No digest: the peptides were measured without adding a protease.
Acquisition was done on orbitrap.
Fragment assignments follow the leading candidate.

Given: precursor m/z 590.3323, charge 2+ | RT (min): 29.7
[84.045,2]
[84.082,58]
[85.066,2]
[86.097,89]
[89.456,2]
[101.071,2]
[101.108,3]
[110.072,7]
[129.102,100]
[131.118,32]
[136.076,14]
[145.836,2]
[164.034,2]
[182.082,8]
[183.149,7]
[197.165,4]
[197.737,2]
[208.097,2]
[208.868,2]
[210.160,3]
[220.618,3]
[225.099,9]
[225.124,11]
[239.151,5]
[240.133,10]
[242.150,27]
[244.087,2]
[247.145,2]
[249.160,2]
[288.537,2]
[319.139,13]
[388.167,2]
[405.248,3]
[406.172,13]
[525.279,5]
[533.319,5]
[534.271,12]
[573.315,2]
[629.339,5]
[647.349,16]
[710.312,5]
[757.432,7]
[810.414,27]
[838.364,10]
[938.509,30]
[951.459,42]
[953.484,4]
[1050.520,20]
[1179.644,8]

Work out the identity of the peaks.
{"imm. Q-NH3": 84.045, "imm. K-NH3": 84.082, "imm. L/I": 86.097, "imm. Q": 101.071, "imm. K": 101.108, "imm. H": 110.072, "imm. Y": 136.076, "y1": 182.082, "internal SH": 225.099, "b2-NH3": 225.124, "b2": 242.150, "y2": 319.139, "y3-H2O": 388.167, "internal KYI": 405.248, "y3": 406.172, "y8-NH3^2": 525.279, "y4": 534.271, "y5-H2O": 629.339, "y5": 647.349, "y6": 810.414, "y7": 938.509, "precursor": 1179.644}

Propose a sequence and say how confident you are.
- IQKYIKSHY (0.99)

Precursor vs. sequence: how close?
The calculated m/z equals 590.3297; accordingly, the error equals +4.4 ppm.

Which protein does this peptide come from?
Histone H1.0 (H1-0, P07305), residues 50 to 58.